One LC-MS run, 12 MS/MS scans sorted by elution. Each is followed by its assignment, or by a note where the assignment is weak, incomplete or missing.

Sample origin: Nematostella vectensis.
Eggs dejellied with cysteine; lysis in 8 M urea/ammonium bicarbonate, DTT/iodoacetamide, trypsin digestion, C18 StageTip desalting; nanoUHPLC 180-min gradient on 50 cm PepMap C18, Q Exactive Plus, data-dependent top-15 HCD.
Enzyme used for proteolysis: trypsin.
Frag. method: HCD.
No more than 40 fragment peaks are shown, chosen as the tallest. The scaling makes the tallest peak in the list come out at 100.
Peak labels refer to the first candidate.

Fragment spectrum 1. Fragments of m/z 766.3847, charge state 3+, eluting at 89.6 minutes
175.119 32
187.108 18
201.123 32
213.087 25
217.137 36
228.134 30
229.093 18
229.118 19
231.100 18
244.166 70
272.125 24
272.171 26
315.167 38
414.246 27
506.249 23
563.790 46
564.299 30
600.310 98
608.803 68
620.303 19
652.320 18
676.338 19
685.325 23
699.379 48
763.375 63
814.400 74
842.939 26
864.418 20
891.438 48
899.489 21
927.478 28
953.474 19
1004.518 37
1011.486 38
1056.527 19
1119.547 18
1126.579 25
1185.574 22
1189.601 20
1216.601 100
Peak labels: y1 at 175.12, y2 at 272.17, y4 at 414.25, y6 at 600.31, y7 at 699.38, y8 at 814.40, y9 at 927.48, y10 at 1056.53, y11 at 1185.57, b8 at 864.42, b9 at 1011.49, b9^2+ at 506.25, b11^2+ at 620.30, int. DVG at 272.13
Leading candidate: KHPDADSLFVEEIDVGEAAPR isolated at M+2 (99%)
Theoretical neutral mass: 2294.1179 Da | Order not fixed by the main ion series: K1-L8, G16-E17

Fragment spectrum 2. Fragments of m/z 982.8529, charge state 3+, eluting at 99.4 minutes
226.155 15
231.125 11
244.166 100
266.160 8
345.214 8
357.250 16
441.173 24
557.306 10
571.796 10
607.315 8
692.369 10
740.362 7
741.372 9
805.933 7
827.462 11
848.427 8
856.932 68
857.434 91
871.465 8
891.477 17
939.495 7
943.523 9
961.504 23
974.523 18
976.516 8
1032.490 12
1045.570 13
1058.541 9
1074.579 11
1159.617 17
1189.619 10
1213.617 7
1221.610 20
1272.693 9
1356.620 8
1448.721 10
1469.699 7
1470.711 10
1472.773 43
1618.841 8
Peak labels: y2 at 244.17, y3 at 345.21, y8 at 943.52, y9 at 1058.54, y10 at 1221.61, y12 at 1448.72, y14 at 1618.84, b2 at 266.16, b7 at 871.47, b10^2+ at 571.80, b11 at 1213.62, b11^2+ at 607.32, b13^2+ at 692.37, b15^2+ at 805.93, y2-H2O at 226.16, b6-H2O at 740.36, parent-NH3^3+ at 976.52, parent^2+ at 1472.77, b6-H2O isotope at 741.37
Leading candidate: KHTDLYLGVDALGLNIYDQNDKLTPK isolated at M+2 (99%)
Theoretical neutral mass: 2943.5342 Da | Order not fixed by the main ion series: K1-H2, T3-L7, G8-D10, Q19-L23, P25-K26

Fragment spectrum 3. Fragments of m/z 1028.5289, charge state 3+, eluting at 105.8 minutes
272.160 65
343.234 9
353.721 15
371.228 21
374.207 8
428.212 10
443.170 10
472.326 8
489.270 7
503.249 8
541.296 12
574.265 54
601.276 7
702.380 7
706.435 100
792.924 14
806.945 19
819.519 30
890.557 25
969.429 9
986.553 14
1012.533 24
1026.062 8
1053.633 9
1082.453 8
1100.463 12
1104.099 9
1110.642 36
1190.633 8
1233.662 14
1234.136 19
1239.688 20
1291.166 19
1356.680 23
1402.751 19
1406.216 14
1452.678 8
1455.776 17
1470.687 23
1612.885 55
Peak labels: y4 at 472.33, y6 at 706.44, y6^2+ at 353.72, y7 at 819.52, y8 at 890.56, y10 at 1110.64, y11 at 1239.69, y12 at 1402.75, y14 at 1612.89, y14^2+ at 806.95, int. PIY at 374.21, int. PIYE at 503.25
Leading candidate: TGVVFDSGDGVSHNVPIYEGYALPHAILR (90%)
Theoretical neutral mass: 3082.5512 Da | Specificity: one end was not made by the enzyme | Order not fixed by the main ion series: T1-V15, P16-I17, G20-Y21, P24-H25, A26-R29

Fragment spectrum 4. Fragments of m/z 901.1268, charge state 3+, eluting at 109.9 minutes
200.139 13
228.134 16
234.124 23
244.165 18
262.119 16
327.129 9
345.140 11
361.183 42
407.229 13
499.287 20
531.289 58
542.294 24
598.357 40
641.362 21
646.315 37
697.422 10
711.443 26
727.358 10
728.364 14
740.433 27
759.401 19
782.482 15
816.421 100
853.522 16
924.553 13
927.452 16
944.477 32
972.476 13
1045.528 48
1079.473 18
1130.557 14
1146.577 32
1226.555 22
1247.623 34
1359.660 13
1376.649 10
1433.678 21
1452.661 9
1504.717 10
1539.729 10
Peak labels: y3 at 361.18, y5 at 531.29, y6 at 646.32, y7 at 759.40, y8 at 816.42, y9 at 944.48, y10 at 1045.53, y11 at 1146.58, y12 at 1247.62, y14 at 1433.68, y15 at 1504.72, b5 at 542.29, b6 at 641.36, b7 at 740.43, b8 at 853.52, b9 at 924.55, y9-NH3 at 927.45, y20-H2O^2+ at 972.48, int. GLG at 228.13, int. AGTD at 345.14
Leading candidate: [+43.0058]-VDKGVVVLAGTDAGETTTQGLDGLGER (80%)

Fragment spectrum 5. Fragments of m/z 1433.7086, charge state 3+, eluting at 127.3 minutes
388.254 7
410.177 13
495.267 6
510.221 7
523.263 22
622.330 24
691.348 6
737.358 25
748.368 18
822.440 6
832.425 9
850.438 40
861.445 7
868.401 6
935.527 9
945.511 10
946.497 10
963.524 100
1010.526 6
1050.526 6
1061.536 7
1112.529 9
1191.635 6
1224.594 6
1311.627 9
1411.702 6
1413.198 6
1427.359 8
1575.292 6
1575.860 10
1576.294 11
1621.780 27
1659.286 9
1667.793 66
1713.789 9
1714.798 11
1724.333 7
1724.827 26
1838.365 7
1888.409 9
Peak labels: y3 at 388.25, y6 at 691.35, y7 at 748.37, y8 at 861.45, y10 at 1061.54, y11 at 1224.59, y12 at 1311.63, y15 at 1621.78, y26^2+ at 1413.20, y31^2+ at 1667.79, y32^2+ at 1724.33, y34^2+ at 1838.37, b4 at 410.18, b5 at 523.26, b6 at 622.33, b7 at 737.36, b8 at 850.44, b9 at 963.52, y31-NH3^2+ at 1659.29, b8-H2O at 832.43, b9-H2O at 945.51, b9-NH3 at 946.50, a5 at 495.27, a9 at 935.53, parent-NH3^3+ at 1427.36, int. PPEAD at 510.22, y32^2+ isotope at 1724.83
Leading candidate: HSNALVDILPPEADSSIAMLTNEEKPNVSYAEIGGMDIQK isolated at M+2 (90%)
Theoretical neutral mass: 4296.0930 Da | Order not fixed by the main ion series: H1-A4, P10-D14, S15-K25, P26-V28, A31-E32, G35-D37, I38-K40

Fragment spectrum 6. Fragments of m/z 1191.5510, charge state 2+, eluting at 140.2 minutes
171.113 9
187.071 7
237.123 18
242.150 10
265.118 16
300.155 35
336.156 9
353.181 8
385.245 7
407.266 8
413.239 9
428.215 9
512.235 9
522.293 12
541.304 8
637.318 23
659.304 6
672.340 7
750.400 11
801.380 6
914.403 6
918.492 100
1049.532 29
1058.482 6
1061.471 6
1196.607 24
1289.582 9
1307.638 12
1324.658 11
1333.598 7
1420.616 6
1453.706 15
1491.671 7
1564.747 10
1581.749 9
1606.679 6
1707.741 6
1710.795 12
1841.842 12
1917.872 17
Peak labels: y7 at 914.40, y8 at 1061.47, y10 at 1289.58, y11 at 1420.62, y12 at 1491.67, y13 at 1606.68, y14 at 1707.74, y16 at 1917.87, b2 at 265.12, b3 at 336.16, a2 at 237.12
Leading candidate: TYAQPLTDAMVEFYTMSQER isolated at M+1 (98%)
Theoretical neutral mass: 2380.0715 Da | Order not fixed by the main ion series: T1-Y2, P5-L6, V11-E12, Y14-R20

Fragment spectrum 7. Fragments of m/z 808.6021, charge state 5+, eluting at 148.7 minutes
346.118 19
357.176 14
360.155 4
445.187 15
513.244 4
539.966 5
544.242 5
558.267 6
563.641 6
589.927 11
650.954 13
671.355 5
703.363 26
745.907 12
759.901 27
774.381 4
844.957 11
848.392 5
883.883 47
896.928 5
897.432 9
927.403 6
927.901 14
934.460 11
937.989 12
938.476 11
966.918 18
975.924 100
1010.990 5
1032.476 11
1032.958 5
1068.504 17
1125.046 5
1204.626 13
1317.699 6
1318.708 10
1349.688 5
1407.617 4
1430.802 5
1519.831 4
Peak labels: y7 at 848.39, y11 at 1407.62, y14^2+ at 883.88, y15^2+ at 927.40, y16^2+ at 975.92, y16^3+ at 650.95, y17^2+ at 1032.48, b3 at 346.12, b4 at 445.19, b5 at 558.27, b6 at 671.36, b14^2+ at 703.36, b15^2+ at 759.90, b17^2+ at 844.96, b19^2+ at 937.99, y16-H2O^2+ at 966.92, b9-H2O at 938.48, int. GDIA at 357.18, int. PFD at 360.16, int. PSPFD at 544.24, y15^2+ isotope at 927.90
Leading candidate: C[+57.0215]NAVLLGDIAHIAGLVAADVIPSPFDYC[+57.0215]HVC[+57.0215]TTTTHK isolated at M+2 (90%)
Theoretical neutral mass: 4035.9645 Da | Order not fixed by the main ion series: C1-A3, G7-G14, V16-A17, A18-D19, P24-D26, Y27-V30, C31-K37

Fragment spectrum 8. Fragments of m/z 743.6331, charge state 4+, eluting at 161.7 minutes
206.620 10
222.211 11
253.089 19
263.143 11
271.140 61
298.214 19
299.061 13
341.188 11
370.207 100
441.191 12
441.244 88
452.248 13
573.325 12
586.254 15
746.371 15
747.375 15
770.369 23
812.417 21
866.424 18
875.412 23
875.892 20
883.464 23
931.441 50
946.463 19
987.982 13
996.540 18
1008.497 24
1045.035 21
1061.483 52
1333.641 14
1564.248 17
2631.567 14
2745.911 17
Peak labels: y6 at 746.37, y7 at 875.41, y8 at 946.46, y9 at 1061.48, y17^2+ at 931.44, y18^2+ at 987.98, b3 at 298.21, b7 at 770.37, b8 at 883.46, b9 at 996.54, y6 isotope at 747.38
Leading candidate: ALLMDPEILLLDEATSALDAESEHFVK isolated at M+1 (90%)
Theoretical neutral mass: 2969.4944 Da | Order not fixed by the main ion series: A1-L3, M4-E7, L11-L18, S22-K27

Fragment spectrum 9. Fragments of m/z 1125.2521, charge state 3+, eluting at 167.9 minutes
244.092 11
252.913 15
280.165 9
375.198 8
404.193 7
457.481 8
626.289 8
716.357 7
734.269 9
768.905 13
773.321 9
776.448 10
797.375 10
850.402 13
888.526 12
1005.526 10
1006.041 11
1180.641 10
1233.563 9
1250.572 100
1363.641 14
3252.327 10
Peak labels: y10 at 1250.57, y11 at 1363.64, b8 at 888.53, b10 at 1180.64, b13^2+ at 768.91, b17^2+ at 1005.53, y10-NH3 at 1233.56, int. QD at 244.09, int. FNL at 375.20
Leading candidate: LPVNHTIIYELQDVFNLLPNLDIEDFC[+57.0215]K isolated at M+1 (60%)

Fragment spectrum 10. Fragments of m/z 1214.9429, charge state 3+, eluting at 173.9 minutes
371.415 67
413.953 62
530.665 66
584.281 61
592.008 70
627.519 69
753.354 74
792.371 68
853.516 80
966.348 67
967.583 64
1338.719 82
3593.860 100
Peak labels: y7 at 853.52, y24^2+ at 1338.72, b9 at 966.35
Leading candidate: NLSC[+57.0215]DGGFDPDQANNLPVVLSYDALITLIEHLK isolated at M+1 (55%)

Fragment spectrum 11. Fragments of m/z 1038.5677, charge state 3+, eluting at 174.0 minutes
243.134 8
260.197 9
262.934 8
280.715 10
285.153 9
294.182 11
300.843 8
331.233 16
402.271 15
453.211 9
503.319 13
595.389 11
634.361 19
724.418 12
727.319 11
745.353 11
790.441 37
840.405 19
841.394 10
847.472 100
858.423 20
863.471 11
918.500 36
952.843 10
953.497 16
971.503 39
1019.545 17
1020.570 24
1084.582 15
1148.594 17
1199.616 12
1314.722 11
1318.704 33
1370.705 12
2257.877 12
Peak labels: y2 at 260.20, y3 at 331.23, y4 at 402.27, y5 at 503.32, y6 at 634.36, y8 at 790.44, y9 at 847.47, y10 at 918.50, y11 at 1019.55, y12 at 1148.59, y14 at 1318.70, b8 at 858.42, b9 at 971.50, b10 at 1084.58, b11 at 1199.62, y18-NH3^2+ at 863.47, b7-H2O at 727.32, b8-H2O at 840.41, b8-NH3 at 841.39, b9-H2O at 953.50, int. LE at 243.13, int. AGGV at 285.15
Leading candidate: SEATQDLLLLDVAPLTLGLETAGGVMTAAIK isolated at M+2 (99%)
Theoretical neutral mass: 3110.6785 Da | Order not fixed by the main ion series: S1-L8, V12-L17, G18-L19, G24-V25, I30-K31

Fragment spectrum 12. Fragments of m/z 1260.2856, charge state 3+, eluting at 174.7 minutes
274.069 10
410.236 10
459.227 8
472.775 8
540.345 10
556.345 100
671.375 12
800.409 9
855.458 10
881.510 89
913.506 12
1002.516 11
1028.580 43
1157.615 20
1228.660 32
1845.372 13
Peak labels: y5 at 556.35, y6 at 671.38, y8 at 881.51, y9 at 1028.58, y10 at 1157.62, y11 at 1228.66, b5 at 540.35, b8-NH3 at 913.51
Leading candidate: ALELLNYLGALDDN[+0.9840]GDLTELGSMMAEFPLDPQLAK (50%) or ALELLN[+0.9840]YLGALDDNGDLTELGSMMAEFPLDPQLAK (10%)